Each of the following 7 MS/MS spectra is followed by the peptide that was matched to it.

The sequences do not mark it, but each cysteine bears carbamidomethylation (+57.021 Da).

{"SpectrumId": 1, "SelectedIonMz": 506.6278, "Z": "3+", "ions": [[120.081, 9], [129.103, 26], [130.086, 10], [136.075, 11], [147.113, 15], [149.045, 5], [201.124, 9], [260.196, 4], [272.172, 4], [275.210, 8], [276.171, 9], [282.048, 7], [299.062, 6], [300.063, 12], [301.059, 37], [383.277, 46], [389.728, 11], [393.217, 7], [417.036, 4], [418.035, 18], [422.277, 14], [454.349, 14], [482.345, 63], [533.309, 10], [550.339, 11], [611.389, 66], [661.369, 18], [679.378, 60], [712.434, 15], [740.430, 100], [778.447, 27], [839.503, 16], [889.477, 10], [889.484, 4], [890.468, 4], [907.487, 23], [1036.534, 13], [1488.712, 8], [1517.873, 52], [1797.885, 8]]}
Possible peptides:
#1 RLLVEEVEQFKK [confident]
Assigned peaks: 120.081 -> imm(F); 129.103 -> y1-H2O; 130.086 -> y1-NH3; 147.113 -> y1; 275.210 -> y2; 276.171 -> internal-FK; 383.277 -> b3; 389.728 -> y6++; 422.277 -> y3; 454.349 -> a4; 482.345 -> b4; 533.309 -> y4-NH3; 550.339 -> y4; 611.389 -> b5; 661.369 -> y5-H2O; 679.378 -> y5; 712.434 -> a6; 740.430 -> b6; 778.447 -> y6; 839.503 -> b7; 889.477 -> y7-H2O; 890.468 -> y7-NH3; 907.487 -> y7; 1036.534 -> y8; 1517.873 -> parent

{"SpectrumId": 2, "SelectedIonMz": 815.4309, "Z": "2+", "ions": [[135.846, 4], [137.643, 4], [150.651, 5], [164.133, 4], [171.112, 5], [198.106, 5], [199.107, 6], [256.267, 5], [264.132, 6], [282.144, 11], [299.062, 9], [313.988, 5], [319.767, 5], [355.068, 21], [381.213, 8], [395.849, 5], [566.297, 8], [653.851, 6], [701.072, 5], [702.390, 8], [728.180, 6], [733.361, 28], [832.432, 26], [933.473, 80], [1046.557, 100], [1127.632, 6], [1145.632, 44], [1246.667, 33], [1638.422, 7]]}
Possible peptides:
#1 ANPTTVLTVQQNTSR [probable]
Assigned peaks: 171.112 -> internal-PT-CO; 199.107 -> internal-PT; 566.297 -> b6-H2O; 733.361 -> y6; 832.432 -> y7; 933.473 -> y8; 1046.557 -> y9; 1127.632 -> y10-H2O; 1145.632 -> y10; 1246.667 -> y11

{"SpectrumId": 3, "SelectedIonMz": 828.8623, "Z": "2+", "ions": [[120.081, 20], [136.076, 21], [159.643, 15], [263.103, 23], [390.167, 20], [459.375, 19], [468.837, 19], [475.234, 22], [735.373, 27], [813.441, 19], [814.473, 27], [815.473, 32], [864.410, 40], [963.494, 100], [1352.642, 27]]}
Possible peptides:
#1 (ac)-M(ox)DPYEVEFIGENR [probable]
Assigned peaks: 120.081 -> imm(F); 136.076 -> imm(Y); 390.167 -> internal-PYE; 475.234 -> y4; 735.373 -> y6; 864.410 -> y7; 963.494 -> y8; 1352.642 -> y11

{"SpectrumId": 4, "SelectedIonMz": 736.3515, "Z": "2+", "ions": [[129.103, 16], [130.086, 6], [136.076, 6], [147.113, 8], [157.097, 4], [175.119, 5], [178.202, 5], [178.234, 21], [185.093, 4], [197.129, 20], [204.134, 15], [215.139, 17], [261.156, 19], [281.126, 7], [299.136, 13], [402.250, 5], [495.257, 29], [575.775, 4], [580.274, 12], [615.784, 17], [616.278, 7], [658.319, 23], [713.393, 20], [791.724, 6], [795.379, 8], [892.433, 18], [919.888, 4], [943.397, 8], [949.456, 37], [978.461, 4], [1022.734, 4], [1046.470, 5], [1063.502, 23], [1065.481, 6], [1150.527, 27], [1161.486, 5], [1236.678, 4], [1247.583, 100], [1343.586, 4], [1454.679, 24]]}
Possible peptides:
#1 (pyro)-QLPSNGPHYSFGGK [confident]
Assigned peaks: 129.103 -> y1-H2O; 130.086 -> y1-NH3; 136.076 -> imm(Y); 147.113 -> y1; 157.097 -> internal-PS-CO; 185.093 -> internal-PS; 197.129 -> a2; 204.134 -> y2; 261.156 -> y3; 281.126 -> internal-PSN-H2O; 299.136 -> internal-PSN; 495.257 -> y5; 575.775 -> y11++; 580.274 -> b6; 615.784 -> y12-NH3++; 658.319 -> y6; 795.379 -> y7; 892.433 -> y8; 949.456 -> y9; 1046.470 -> b10-H2O; 1063.502 -> y10; 1150.527 -> y11; 1247.583 -> y12

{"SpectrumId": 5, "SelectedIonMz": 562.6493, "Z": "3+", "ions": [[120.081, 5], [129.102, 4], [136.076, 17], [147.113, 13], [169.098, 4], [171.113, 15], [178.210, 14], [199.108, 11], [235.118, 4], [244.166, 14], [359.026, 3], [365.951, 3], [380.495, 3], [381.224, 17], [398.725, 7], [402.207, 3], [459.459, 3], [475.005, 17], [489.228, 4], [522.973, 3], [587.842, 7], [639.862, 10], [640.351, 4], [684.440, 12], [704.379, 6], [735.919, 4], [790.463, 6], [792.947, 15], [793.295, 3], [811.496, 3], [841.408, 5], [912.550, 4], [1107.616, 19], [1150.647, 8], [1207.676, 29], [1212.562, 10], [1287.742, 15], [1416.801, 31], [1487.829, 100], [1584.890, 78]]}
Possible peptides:
#1 TPAELLRDPALQPHK [confident]
Assigned peaks: 129.102 -> y1-H2O; 147.113 -> y1; 169.098 -> internal-PA; 171.113 -> a2; 199.108 -> b2; 235.118 -> internal-PH; 381.224 -> y3; 587.842 -> y10++; 735.919 -> y13-NH3++; 790.463 -> y7; 792.947 -> y14++; 1287.742 -> y11; 1416.801 -> y12; 1487.829 -> y13; 1584.890 -> y14

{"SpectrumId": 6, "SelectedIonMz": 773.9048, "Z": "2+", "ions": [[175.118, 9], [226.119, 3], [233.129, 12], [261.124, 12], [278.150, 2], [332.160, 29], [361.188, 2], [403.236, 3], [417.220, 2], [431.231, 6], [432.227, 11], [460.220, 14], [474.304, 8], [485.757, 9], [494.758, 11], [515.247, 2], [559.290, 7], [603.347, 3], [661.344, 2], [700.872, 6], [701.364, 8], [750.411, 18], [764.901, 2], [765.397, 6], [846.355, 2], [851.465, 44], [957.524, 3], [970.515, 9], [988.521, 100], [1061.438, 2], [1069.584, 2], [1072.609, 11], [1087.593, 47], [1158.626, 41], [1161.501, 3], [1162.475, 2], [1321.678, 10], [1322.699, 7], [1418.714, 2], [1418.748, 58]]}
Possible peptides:
#1 GAPYAVHTFESVLR [confident]
Assigned peaks: 175.118 -> y1; 226.119 -> b3; 233.129 -> internal-PY-CO; 261.124 -> internal-PY; 332.160 -> internal-APY; 431.231 -> internal-PYAV; 432.227 -> a5; 460.220 -> b5; 474.304 -> y4; 485.757 -> y8-H2O++; 494.758 -> y8++; 559.290 -> b6; 603.347 -> y5; 661.344 -> y11++; 700.872 -> y12-H2O++; 701.364 -> y12-NH3++; 750.411 -> y6; 764.901 -> parent-H2O++; 765.397 -> parent-NH3++; 851.465 -> y7; 970.515 -> y8-H2O; 988.521 -> y8; 1069.584 -> y9-H2O; 1087.593 -> y9; 1158.626 -> y10; 1321.678 -> y11; 1418.748 -> y12

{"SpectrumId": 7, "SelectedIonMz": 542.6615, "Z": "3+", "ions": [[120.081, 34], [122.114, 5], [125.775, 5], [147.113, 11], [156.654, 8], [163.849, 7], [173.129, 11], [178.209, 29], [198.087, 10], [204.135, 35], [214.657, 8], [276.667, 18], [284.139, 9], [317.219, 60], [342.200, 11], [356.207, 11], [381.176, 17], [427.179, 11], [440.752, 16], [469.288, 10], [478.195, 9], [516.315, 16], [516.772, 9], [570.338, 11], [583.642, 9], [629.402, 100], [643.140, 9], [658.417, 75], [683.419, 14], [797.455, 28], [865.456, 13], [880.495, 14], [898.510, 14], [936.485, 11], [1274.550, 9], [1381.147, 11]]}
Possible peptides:
#1 RAQITLNTVLAQLGK [confident]
Assigned peaks: 147.113 -> y1; 204.135 -> y2; 276.667 -> b5-H2O++; 317.219 -> y3; 356.207 -> b3; 440.752 -> b8-H2O++; 469.288 -> b4; 516.315 -> y5; 570.338 -> b5; 629.402 -> y6; 683.419 -> b6; 797.455 -> b7; 880.495 -> b8-H2O; 898.510 -> b8

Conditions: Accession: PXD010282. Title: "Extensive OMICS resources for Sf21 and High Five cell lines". The study's record names Spodoptera frugiperda and Trichoplusia ni. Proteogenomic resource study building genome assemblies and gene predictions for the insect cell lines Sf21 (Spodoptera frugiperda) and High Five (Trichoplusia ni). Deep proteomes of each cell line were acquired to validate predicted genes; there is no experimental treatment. The peptides come from proteins digested with trypsin. Fragment m/z values are singly charged equivalents where a charge could be assigned, and as recorded otherwise.